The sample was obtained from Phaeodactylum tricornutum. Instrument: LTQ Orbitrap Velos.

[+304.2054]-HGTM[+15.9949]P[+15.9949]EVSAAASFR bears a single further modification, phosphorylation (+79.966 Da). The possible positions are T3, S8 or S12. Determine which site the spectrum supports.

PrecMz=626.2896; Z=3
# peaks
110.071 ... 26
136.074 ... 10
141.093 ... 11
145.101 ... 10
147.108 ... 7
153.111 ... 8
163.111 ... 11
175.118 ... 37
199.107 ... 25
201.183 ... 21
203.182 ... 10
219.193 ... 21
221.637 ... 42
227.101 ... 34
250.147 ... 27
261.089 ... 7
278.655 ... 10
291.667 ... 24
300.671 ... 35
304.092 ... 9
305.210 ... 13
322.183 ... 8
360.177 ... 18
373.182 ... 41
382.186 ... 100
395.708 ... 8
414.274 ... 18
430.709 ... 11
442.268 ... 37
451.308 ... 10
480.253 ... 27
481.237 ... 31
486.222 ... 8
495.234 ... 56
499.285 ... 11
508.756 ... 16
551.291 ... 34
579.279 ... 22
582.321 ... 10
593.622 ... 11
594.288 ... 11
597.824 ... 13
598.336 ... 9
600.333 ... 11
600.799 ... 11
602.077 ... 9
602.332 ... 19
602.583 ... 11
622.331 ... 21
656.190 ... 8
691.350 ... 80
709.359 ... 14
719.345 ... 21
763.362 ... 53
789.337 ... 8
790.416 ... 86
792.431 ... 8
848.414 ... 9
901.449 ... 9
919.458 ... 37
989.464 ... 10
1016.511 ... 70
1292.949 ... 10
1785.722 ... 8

Take y4 at 480.253, y5 at 551.291 and y6 at 622.331: this evidence fits S8 and not S12. Localization to S8 is in line with b3^2 at 300.671, b5^2 at 430.709 and b6^2 at 495.234; localization to T3 is not. Assigned site S8: [+304.2054]-HGTM[+15.9949]P[+15.9949]EVS[+79.9663]AAASFR.

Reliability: 0.99
Interpreted peaks: {"imm. H": 110.07, "y1": 175.12, "b1^2": 221.64, "b2^2": 250.15, "internal M[+15.9949]P[+15.9949]": 261.09, "b3-H2O^2": 291.67, "b3^2": 300.67, "cleaved tag": 305.21, "y2": 322.18, "y8-H3PO4^2": 395.71, "a1": 414.27, "b5^2": 430.71, "b1": 442.27, "y4": 480.25, "b6-H2O^2": 486.22, "b6^2": 495.23, "b2": 499.29, "y5": 551.29, "b8-H3PO4^2": 579.28, "b3-H2O": 582.32, "precursor-H3PO4^3": 593.62, "b3": 600.33, "y6": 622.33, "y7-H3PO4": 691.35, "y7": 789.34, "y8-H3PO4": 790.42, "y9-H3PO4": 919.46, "b6": 989.46}